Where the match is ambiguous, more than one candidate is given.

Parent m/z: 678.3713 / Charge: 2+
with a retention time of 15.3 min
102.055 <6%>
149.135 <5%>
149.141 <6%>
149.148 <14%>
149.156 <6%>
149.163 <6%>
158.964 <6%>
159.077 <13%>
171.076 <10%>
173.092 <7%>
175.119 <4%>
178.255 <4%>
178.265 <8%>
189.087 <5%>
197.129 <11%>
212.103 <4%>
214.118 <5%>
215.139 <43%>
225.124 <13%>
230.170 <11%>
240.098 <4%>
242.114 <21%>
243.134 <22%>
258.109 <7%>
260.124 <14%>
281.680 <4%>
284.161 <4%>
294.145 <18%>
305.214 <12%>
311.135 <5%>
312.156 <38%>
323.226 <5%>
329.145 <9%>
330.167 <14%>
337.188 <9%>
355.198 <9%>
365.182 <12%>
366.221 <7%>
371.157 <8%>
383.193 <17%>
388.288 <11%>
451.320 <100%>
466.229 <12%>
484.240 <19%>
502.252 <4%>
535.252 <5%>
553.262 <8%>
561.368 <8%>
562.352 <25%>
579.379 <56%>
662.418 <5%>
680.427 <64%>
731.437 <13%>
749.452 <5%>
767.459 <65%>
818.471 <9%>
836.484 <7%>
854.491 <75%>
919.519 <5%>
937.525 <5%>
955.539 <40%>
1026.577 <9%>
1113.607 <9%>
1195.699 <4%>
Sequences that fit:
1. ELSATSSTQK[TMTpro]	high, 99%
Mods: a TMTpro tag on K10
Formula: C50[13C]7H99N13[15N]2O22
Calculated mass: 1354.7265 Da
Backbone bonds with an ion: 8 of 9
Protein: Titin (Ttn, A2ASS6)
Position in protein: 846-855
Organism: Mus musculus
Precursor neutral mass: 1354.728 Da
Matched peaks: 102.055 a1 | 159.077 int SA | 171.076 int TS-H2O | 173.092 int AT | 189.087 int TS | 215.139 a2 | 225.124 b2-H2O | 242.114 int SAT-H2O | 243.134 b2 | 260.124 int SAT | 305.214 intact tag | 312.156 b3-H2O | 330.167 b3 | 383.193 b4-H2O | 451.320 y1 | 484.240 b5-H2O | 502.252 b5 | 561.368 y2-H2O | 562.352 y2-NH3 | 579.379 y2 | 662.418 y3-H2O | 680.427 y3 | 749.452 y4-H2O | 767.459 y4 | 836.484 y5-H2O | 854.491 y5 | 937.525 y6-H2O | 955.539 y6 | 1026.577 y7 | 1113.607 y8

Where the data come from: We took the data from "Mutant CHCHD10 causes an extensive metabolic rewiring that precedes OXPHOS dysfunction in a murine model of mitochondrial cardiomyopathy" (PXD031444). The sample derives from Mus musculus. Recorded for this sample: material: heart. The protease used was trypsin. The fragmentation method was HCD, and the measurements were made on Orbitrap Fusion Lumos.